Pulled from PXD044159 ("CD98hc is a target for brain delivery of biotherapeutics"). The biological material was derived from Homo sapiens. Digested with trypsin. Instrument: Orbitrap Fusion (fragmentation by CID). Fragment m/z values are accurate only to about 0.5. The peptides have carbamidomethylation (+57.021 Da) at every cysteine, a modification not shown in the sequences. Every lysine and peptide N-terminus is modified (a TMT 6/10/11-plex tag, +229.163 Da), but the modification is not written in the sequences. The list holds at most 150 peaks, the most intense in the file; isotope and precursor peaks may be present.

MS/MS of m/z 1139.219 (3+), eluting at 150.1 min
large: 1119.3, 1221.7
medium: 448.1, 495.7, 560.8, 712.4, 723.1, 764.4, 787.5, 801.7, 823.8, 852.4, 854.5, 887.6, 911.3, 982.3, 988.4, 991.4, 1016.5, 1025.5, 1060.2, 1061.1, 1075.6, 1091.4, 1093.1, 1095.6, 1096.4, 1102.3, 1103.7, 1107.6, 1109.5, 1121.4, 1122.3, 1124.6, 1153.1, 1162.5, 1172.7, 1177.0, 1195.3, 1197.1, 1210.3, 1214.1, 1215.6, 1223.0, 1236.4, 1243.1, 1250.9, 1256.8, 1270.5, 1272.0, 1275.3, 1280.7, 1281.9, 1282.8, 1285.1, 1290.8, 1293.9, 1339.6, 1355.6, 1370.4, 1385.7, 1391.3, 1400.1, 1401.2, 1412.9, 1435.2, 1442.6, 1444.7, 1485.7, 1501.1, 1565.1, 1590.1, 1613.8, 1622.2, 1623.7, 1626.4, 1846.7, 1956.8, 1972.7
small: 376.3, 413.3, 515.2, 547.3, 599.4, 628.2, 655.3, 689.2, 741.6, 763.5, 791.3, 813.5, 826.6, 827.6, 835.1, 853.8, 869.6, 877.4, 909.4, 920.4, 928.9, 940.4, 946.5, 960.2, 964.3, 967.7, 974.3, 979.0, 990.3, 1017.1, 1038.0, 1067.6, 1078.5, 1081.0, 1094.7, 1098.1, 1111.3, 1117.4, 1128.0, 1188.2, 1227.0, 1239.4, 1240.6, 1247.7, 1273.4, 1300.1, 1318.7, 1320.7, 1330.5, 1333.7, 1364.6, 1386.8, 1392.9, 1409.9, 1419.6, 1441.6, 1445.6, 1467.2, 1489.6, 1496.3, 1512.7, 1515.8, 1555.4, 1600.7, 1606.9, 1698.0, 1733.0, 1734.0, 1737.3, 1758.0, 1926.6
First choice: WPNLIHEPLDQGNCAGSW[+15.9949]AFSTAAVASDR (35%) or another sequence or form (65%)
Neutral mass: 3414.635 Da
Labelled peaks: 448.1 y4, 547.3 y5, 599.4 a3, 689.2 y7, 723.1 b10 2+, 877.4 y9, 979.0 b15-H2O 2+, 1016.5 b16 2+, 1060.2 b17 2+, 1078.5 y11-NH3, 1095.6 y11, 1119.3 b7, 1435.2 b24 2+, 1441.6 y14, 1444.7 b10, 1445.6 b10 iso1, 1501.1 y28 2+, 1512.7 y15